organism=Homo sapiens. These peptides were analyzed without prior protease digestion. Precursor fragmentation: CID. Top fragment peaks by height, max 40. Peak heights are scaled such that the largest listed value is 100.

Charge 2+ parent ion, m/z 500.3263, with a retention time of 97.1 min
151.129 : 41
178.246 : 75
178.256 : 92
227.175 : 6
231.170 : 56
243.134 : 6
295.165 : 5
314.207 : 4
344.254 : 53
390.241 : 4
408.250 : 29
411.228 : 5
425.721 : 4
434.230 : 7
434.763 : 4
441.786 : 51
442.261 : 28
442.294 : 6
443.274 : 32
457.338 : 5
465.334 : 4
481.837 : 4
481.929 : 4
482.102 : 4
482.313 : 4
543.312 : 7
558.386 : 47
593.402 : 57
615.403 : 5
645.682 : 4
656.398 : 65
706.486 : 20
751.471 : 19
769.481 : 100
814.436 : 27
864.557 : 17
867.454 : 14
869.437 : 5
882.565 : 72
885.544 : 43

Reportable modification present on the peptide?
Negative.

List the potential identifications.
SILQTLILV
Conf.: 99%

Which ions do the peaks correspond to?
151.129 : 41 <?>
178.246 : 75 <?>
178.256 : 92 <?>
227.175 : 6 <internal IL>
231.170 : 56 <y2>
243.134 : 6 <?>
295.165 : 5 <?>
314.207 : 4 <b3>
344.254 : 53 <y3>
390.241 : 4 <?>
408.250 : 29 <?>
411.228 : 5 <?>
425.721 : 4 <?>
434.230 : 7 <?>
434.763 : 4 <?>
441.786 : 51 <?>
442.261 : 28 <b4>
442.294 : 6 <?>
443.274 : 32 <?>
457.338 : 5 <y4>
465.334 : 4 <?>
481.837 : 4 <?>
481.929 : 4 <?>
482.102 : 4 <?>
482.313 : 4 <?>
543.312 : 7 <b5>
558.386 : 47 <y5>
593.402 : 57 <?>
615.403 : 5 <?>
645.682 : 4 <?>
656.398 : 65 <b6>
706.486 : 20 <?>
751.471 : 19 <b7-H2O>
769.481 : 100 <b7>
814.436 : 27 <?>
864.557 : 17 <b8-H2O>
867.454 : 14 <?>
869.437 : 5 <?>
882.565 : 72 <b8>
885.544 : 43 <?>

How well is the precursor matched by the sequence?
Compared with the calculated m/z (500.3261), the error amounts to +0.5 ppm.

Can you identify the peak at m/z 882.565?
Assignment for m/z 882.565: b8, i.e. the first 8 residues (SILQTLIL), charge 1+.

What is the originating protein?
Transmembrane emp24 domain-containing protein 9 (TMED9, Q9BVK6), residues 207 to 215.